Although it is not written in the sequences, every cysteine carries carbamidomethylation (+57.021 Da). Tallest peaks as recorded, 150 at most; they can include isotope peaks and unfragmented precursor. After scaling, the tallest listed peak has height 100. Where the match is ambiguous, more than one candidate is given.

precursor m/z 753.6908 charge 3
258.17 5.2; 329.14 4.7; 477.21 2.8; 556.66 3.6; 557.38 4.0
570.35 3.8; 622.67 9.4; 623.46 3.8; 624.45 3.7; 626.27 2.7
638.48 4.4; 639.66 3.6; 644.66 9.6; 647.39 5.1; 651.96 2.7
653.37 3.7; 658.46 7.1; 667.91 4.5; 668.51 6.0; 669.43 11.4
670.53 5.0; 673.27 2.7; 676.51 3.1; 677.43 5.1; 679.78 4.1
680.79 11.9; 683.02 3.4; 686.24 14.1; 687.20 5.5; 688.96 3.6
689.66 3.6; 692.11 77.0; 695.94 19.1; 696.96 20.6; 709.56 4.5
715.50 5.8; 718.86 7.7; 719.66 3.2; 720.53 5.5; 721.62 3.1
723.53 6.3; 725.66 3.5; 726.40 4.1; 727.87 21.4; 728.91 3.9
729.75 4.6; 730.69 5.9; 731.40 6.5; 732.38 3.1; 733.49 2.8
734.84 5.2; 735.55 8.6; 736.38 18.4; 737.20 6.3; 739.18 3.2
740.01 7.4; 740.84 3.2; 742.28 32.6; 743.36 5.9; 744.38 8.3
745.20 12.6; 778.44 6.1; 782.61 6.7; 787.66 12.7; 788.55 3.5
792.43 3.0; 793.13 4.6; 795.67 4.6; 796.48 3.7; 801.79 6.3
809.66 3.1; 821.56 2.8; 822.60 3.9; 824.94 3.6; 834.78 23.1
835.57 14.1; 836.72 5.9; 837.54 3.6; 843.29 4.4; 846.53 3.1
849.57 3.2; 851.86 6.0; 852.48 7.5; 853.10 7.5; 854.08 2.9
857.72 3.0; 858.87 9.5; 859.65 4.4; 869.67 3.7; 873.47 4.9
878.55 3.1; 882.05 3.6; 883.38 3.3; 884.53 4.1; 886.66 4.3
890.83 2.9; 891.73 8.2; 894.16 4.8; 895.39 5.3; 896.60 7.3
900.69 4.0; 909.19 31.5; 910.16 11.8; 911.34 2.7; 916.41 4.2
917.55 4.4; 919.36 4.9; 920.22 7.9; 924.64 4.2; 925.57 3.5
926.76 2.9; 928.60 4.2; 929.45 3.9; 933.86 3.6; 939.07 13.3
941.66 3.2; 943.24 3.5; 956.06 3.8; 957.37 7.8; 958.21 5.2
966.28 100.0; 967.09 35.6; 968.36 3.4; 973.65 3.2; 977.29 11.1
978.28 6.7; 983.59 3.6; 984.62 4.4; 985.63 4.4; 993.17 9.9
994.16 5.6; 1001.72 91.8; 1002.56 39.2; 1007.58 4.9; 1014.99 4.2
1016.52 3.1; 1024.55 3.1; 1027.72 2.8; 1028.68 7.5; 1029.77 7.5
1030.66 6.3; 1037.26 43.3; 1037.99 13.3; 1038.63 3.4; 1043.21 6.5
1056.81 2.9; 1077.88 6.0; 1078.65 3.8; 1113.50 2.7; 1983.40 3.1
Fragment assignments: 966.28 is y16²⁺, 1001.72 is y17²⁺, 692.11 is y18³⁺, 1037.26 is y18²⁺, 909.19 is y15²⁺, 695.94 is b13²⁺, 686.24 is b7, 787.66 is y13²⁺, 669.43 is y5, 644.66 is y16³⁺, 622.67 is y10²⁺, 782.61 is y6, 687.20 is b7+i, 258.17 is b3, 670.53 is y5+i, 329.14 is b4, 984.62 is y8, 570.35 is y4, 883.38 is b9-H2O, 1016.52 is b10
Ranked matches:
* DAAANNENTDMKDSLVFYLK [0.99]
Molecular formula: C97H151N25O35S
Calculated mass: 2258.0525 Da
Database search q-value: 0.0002
From protein: 14-3-3 protein zeta (CGI_10014966, K1P9N7)
Location: 118-137

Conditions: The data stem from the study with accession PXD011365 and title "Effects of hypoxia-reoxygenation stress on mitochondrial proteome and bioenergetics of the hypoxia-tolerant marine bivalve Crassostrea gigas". The sample comes from Magallana gigas. Sample details: material: gill mitochondria; extract: phosphoprotein-enriched mitochondrial proteins. Protein cleavage by trypsin. Fragment m/z values are accurate only to about 0.5.